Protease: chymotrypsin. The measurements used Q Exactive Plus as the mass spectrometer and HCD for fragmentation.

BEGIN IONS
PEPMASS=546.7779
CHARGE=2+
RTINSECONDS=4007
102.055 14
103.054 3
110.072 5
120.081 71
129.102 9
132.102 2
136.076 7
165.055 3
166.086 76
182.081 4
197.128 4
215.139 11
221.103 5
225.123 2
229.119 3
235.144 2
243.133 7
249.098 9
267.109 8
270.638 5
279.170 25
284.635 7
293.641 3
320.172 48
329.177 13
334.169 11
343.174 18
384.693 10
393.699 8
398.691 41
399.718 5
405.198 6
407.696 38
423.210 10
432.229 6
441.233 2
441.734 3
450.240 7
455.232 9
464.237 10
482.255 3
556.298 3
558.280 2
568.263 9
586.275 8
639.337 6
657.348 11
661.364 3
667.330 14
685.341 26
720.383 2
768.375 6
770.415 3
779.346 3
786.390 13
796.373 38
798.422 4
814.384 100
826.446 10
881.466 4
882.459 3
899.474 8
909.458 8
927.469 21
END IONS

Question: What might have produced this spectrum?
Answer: EHRYVELF
Chance of being right: 0.99

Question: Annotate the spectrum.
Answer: y1 +F = 166.086 | y2 +L = 279.170 | y6 = 826.446 | y7^2 +H = 482.255 | b2 +EH = 267.109 | b3 +R = 423.210 | b4 +Y = 586.275 | b4^2 = 293.641 | b5 +V = 685.341 | b5^2 = 343.174 | b6 +E = 814.384 | b6^2 = 407.696 | b7 +L = 927.469 | b7^2 = 464.237 | b2-H2O = 249.098 | b3-H2O = 405.198 | b4-H2O = 568.263 | b4-H2O^2 = 284.635 | b5-H2O = 667.330 | b5-H2O^2 = 334.169 | b6-H2O = 796.373 | b6-H2O^2 = 398.691 | b7-H2O = 909.458 | b7-H2O^2 = 455.232 | a1 = 102.055 | a4 = 558.280 | a5 = 657.348 | a6 = 786.390 | a7 = 899.474 | internal EL-CO = 215.139 | internal EL-H2O = 225.123 | internal VE = 229.119 | internal EL = 243.133 | internal RY = 320.172 | internal HRYV = 556.298 | imm(H) = 110.072 | imm(F) = 120.081 | imm(Y) = 136.076

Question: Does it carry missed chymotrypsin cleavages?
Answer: The number of missed sites is 2: after Y4 and L7.

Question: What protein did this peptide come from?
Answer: Heterogeneous nuclear ribonucleoprotein H (HNRNPH1, P31943), residues 373 to 380.

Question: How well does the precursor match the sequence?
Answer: The error is +1.1 ppm, given a calculated m/z of 546.7773.